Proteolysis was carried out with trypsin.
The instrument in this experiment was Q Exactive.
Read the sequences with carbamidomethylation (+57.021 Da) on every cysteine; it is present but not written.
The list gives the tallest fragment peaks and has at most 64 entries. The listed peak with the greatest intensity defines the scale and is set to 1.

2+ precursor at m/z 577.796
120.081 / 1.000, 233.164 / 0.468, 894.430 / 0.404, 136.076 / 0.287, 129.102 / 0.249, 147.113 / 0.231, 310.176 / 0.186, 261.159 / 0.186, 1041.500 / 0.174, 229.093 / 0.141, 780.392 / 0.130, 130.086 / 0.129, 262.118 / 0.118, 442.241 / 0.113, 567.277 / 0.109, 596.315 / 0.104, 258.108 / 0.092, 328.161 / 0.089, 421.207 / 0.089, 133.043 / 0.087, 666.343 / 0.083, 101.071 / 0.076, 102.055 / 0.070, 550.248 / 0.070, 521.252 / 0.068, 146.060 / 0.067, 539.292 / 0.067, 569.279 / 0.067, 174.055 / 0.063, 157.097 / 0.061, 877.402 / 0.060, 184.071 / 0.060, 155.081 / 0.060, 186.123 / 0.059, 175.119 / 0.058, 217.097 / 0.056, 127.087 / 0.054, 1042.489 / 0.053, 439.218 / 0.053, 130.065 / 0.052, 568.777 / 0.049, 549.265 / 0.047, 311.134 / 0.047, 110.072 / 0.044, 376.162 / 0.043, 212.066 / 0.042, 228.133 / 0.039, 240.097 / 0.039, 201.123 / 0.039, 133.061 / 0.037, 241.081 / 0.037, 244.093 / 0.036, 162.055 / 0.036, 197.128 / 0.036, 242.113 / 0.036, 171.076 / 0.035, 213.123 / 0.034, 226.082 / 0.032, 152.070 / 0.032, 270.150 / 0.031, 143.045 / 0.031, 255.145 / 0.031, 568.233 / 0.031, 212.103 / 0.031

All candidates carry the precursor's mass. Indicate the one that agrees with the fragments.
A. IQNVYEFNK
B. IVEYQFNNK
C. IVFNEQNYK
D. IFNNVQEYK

The answer is D.

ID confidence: confident
Assignments: y1 = 147.113; y2 = 310.176; y3 = 439.218; y4 = 567.277; y5 = 666.343; y6 = 780.392; y7 = 894.430; y8 = 1041.500; y8++ = 521.252; b2 = 261.159; y1-H2O = 129.102; y1-NH3 = 130.086; y3-H2O = 421.207; y4-H2O = 549.265; y4-NH3 = 550.248; y7-NH3 = 877.402; a2 = 233.164; precursor-NH3++ = 569.279; int. VQ = 228.133; int. NN = 229.093; int. QE-H2O = 240.097; int. QE = 258.108; int. FN = 262.118; int. NNV = 328.161; int. FNN = 376.162; immonium Q = 101.071; immonium E = 102.055; immonium F = 120.081; immonium Y = 136.076